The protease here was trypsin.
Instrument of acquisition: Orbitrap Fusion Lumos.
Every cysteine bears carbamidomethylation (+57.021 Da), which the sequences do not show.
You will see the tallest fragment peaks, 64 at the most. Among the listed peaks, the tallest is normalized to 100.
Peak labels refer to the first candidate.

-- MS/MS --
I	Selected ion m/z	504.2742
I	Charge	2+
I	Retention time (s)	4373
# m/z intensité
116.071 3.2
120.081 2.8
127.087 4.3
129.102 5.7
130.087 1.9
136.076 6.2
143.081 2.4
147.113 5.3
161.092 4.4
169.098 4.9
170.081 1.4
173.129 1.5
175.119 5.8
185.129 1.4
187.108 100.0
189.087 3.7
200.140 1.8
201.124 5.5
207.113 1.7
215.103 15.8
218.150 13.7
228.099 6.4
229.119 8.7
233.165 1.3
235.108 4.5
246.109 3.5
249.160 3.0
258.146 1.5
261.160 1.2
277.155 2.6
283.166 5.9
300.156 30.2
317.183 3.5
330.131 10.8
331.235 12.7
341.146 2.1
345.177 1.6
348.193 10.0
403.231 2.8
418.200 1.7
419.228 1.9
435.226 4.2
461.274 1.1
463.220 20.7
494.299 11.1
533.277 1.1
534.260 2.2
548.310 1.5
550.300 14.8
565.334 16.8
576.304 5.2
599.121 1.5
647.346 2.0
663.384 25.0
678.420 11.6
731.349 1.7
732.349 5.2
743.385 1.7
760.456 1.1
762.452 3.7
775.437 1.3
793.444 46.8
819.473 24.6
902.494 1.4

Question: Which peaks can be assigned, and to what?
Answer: 147.113 (y1), 218.150 (y2), 331.235 (y3), 494.299 (y4), 565.334 (y5), 678.420 (y6), 793.444 (y7), 215.103 (b2), 330.131 (b3), 129.102 (y1-18), 130.087 (y1-17), 200.140 (y2-18), 201.124 (y2-17), 548.310 (y5-17), 775.437 (y7-18), 187.108 (a2), 185.129 (LA internal), 207.113 (AY-28 internal), 229.119 (DL internal), 235.108 (AY internal), 249.160 (YI-28 internal), 277.155 (YI internal), 300.156 (DLA internal), 348.193 (LAY internal), 419.228 (AYIA internal), 461.274 (LAYI internal), 463.220 (DLAY internal), 136.076 (immonium Y)

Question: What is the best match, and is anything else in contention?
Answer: DVDLAYIAK - almost certain, 99%